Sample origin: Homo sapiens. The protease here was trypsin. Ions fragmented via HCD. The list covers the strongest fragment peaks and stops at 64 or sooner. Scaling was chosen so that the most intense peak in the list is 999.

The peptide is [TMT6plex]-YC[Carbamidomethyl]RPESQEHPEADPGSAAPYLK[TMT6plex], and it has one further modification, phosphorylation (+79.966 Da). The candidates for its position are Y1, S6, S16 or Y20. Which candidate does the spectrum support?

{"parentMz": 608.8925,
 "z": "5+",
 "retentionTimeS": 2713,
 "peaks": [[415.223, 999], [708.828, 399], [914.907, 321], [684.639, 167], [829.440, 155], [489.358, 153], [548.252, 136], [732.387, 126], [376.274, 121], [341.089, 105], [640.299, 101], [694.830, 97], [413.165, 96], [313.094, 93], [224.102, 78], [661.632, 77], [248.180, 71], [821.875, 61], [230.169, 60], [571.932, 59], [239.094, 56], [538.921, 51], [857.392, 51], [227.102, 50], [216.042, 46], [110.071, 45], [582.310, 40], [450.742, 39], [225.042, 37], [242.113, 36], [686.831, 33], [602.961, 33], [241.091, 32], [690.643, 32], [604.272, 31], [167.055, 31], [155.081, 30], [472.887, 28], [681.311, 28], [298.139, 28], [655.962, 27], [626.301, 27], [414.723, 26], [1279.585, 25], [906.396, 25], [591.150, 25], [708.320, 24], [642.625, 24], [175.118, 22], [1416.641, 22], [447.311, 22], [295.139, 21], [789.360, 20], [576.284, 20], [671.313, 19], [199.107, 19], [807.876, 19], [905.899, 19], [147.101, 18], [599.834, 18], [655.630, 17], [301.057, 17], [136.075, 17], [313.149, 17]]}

Ion(s) y4++ at 415.223, y3 at 732.387 and y4 at 829.440: match for Y20, no match for S16. Compatible with y4++ at 415.223, b9++ at 708.828 and b13++ at 914.907: Y20. Not compatible: S6. Agreement with y4++ at 415.223, b9++ at 708.828 and b13++ at 914.907 is found for Y20 but not for Y1. The site of modification is Y20; the peptide is [TMT6plex]-YC[Carbamidomethyl]RPESQEHPEADPGSAAPY[Phospho]LK[TMT6plex].

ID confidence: 0.99
Ion assignments: y1 at 376.274 | y2 at 489.358 | y3 at 732.387 | y4 at 829.440 | y4++ at 415.223 | y5++ at 450.742 | b8 at 1279.585 | b8++ at 640.299 | b9 at 1416.641 | b9++ at 708.828 | b9+++ at 472.887 | b11++ at 821.875 | b11+++ at 548.252 | b12++ at 857.392 | b12+++ at 571.932 | b13++ at 914.907 | b14+++ at 642.625 | b15+++ at 661.632 | b16+++ at 690.643 | b13-H2O++ at 905.899 | b13-NH3++ at 906.396 | internal PG at 155.081 | internal PE-CO at 199.107 | internal PGS-H2O at 224.102 | internal PE at 227.102 | internal PGS at 242.113 | internal PEA at 298.139 | internal PY[Phospho]-CO at 313.094 | internal PGSA at 313.149 | internal PY[Phospho] at 341.089 | internal PEAD at 413.165 | imm(H) at 110.071 | imm(Y) at 136.075 | imm(Y(ph)) at 216.042 | intact tag at 230.169